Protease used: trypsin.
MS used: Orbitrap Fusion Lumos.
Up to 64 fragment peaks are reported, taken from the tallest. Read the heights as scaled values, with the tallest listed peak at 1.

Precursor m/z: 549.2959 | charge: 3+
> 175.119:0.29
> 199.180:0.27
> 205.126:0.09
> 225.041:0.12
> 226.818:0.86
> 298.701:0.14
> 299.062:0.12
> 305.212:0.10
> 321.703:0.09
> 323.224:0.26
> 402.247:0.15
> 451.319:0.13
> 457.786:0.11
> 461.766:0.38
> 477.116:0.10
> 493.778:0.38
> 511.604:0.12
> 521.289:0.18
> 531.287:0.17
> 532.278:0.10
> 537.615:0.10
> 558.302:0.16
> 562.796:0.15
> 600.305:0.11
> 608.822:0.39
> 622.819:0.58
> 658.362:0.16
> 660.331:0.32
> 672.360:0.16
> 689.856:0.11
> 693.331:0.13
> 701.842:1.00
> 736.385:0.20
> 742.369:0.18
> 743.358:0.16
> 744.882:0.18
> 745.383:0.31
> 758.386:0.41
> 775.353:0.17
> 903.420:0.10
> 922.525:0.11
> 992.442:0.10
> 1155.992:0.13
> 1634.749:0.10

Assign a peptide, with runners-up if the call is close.
LIGRRFQDEEVQR
Posterior probability: 0.99

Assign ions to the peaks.
701.842 y11-NH3^2
622.819 b10^2
758.386 y12-NH3^2
493.778 b8^2
660.331 y5
175.119 y1
199.180 a2
736.385 b12^2
531.287 y4
775.353 y6
558.302 b9^2
672.360 b11^2
402.247 y3
298.701 b5^2
511.604 y12^3
903.420 y7